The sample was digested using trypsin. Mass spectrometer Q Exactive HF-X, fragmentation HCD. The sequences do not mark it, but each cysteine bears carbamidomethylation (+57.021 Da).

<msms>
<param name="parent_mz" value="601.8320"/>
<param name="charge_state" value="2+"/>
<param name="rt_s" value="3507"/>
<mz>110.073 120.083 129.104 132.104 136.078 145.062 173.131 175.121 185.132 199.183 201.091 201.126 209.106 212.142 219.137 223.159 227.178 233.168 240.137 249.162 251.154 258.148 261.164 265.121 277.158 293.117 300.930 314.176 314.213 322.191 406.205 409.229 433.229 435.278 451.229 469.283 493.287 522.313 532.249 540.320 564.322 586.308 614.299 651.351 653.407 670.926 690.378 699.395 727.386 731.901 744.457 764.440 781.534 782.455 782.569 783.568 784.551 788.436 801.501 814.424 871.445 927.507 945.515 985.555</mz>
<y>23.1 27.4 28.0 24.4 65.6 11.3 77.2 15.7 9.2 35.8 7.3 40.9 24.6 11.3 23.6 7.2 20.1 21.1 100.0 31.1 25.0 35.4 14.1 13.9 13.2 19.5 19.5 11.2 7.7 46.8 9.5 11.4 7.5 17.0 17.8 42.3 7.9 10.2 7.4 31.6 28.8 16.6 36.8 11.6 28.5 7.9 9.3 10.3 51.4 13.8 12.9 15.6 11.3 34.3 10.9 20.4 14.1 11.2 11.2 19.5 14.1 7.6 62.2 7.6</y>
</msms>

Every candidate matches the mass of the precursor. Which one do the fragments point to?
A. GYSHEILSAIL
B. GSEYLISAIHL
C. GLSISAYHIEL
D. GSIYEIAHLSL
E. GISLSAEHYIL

D.

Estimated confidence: firm
Interpreted peaks:
- b3-H2O, 240.137
- imm Y, 136.078
- y8, 945.515
- int(IAH), 322.191
- y4, 469.283
- y2-H2O, 201.126
- b3, 258.148
- y7, 782.455
- y5, 540.320
- int(IY-CO), 249.162
- y10-H2O++, 564.322
- y6, 653.407
- int(HL), 251.154
- int(AH), 209.106
- y1, 132.104
- y2, 219.137
- imm H, 110.073
- int(YE), 293.117
- int(IAHL), 435.278
- y7-H2O, 764.440
- b8, 871.445
- int(YE-CO), 265.121
- int(IY), 277.158
- b2, 145.062
- int(EIA), 314.176
- y5-H2O, 522.313
- int(IYE), 406.205
- int(IA), 185.132
- y3-H2O, 314.213
- y8-H2O, 927.507
- b5-H2O, 532.249
- int(HL-CO), 223.159